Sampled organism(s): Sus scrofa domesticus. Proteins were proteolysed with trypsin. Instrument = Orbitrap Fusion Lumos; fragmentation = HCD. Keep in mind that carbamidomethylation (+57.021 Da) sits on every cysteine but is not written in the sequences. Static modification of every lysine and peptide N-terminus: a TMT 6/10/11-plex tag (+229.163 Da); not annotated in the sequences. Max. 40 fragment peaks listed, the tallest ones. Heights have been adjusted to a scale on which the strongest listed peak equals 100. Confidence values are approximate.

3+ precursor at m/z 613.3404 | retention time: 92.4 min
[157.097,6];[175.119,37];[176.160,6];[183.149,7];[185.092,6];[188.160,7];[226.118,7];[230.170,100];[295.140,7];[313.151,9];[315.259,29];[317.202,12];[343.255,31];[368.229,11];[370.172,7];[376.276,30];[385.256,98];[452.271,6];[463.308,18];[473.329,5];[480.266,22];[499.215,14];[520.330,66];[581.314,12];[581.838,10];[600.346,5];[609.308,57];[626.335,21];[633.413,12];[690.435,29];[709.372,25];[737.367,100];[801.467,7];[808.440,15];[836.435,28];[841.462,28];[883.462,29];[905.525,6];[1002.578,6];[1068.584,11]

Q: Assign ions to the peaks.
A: 376.276 [y1 +K]; 463.308 [y2 +S]; 520.330 [y3 +G]; 633.413 [y4 +L]; 690.435 [y5 +G]; 905.525 [y7 +SQ]; 1002.578 [y8 +P]; 317.202 [b1 +S]; 480.266 [b2 +Y]; 609.308 [b3 +E]; 737.367 [b4 +Q]; 836.435 [b5 +V]; 801.467 [y6-NH3]; 452.271 [a2]; 581.314 [a3]; 709.372 [a4]; 808.440 [a5]; 157.097 [internal PS-CO]; 185.092 [internal PS]; 295.140 [internal PSQ-H2O]; 313.151 [internal PSQ]; 370.172 [internal PSQG]; 230.170 [cleaved tag]

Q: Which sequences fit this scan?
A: SYEQVPSQGLGSK - 99%